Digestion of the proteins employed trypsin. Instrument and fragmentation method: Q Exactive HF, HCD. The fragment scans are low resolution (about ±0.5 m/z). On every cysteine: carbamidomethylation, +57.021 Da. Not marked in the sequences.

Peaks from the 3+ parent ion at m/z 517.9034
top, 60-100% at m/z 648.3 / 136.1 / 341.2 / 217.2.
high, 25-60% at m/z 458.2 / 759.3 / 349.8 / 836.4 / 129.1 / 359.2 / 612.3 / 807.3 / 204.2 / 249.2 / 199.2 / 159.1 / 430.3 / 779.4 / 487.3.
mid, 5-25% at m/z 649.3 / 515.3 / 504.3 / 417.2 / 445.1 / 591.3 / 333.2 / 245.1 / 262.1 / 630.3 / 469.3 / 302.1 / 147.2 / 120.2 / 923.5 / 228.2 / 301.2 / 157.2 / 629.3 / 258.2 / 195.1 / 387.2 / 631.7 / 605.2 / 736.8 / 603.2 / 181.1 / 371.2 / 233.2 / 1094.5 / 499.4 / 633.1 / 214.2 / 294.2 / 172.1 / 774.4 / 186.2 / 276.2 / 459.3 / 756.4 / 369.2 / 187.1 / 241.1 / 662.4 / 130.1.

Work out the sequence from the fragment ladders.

Charge 3+ and m/z 517.9034 put the neutral mass of the precursor at 1550.688 Da.

y series (read from the C-terminus; start 19.018, water plus a proton):
y1 147.2: +128.2 = K/Q
y2 204.2: +57.0 = G
y3 341.2: +137.0 = H
y4 504.3: +163.1 = Y
y5 591.3: +87.0 = S
y6 648.3: +57.0 = G
y7 779.4: +131.1 = M
y8 836.4: +57.0 = G
y9 923.5: +87.1 = S
y11 1094.5: +171.0 = a gap that may be G + N (this step gives no order)
Step from the final y ion to the whole peptide (MH+): 457.2 = an open gap

Reading from the N-terminal end, the b series starts at a proton (1.007):
b2 245.1: +244.1 = a gap that may be D + E, or F + P, or L/I + M, or M(+15.99) + P (this step gives no order)
b3 302.1: +57.0 = G
b4 359.2: +57.1 = G
b5 458.2: +99.0 = V
b6 515.3: +57.1 = G
b7 629.3: +114.0 = N

Reading, N- to C-terminus: (244.1 Da)GGVGNSGMGSYHG(K/Q) (unresolved stretches are given as masses).

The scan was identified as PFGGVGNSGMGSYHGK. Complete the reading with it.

244.1 Da is PF, whose residues add up to 244.121.
Peptide mass: 1550.694 Da (calculated).

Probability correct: 99%
Identified fragments: 120.2 (immonium F), 129.1 (y1-H2O), 136.1 (immonium Y), 147.2 (y1), 204.2 (y2), 217.2 (a2), 245.1 (b2), 302.1 (b3), 341.2 (y3), 349.8 (b8-H2O++), 359.2 (b4), 387.2 (b9++), 430.3 (a5), 458.2 (b5), 459.3 (b5 isotope), 487.3 (y4-NH3 or a6), 504.3 (y4), 515.3 (b6), 591.3 (y5), 629.3 (b7), 630.3 (y6-H2O), 648.3 (y6), 649.3 (y6 isotope), 779.4 (y7), 836.4 (y8), 923.5 (y9), 1094.5 (y11)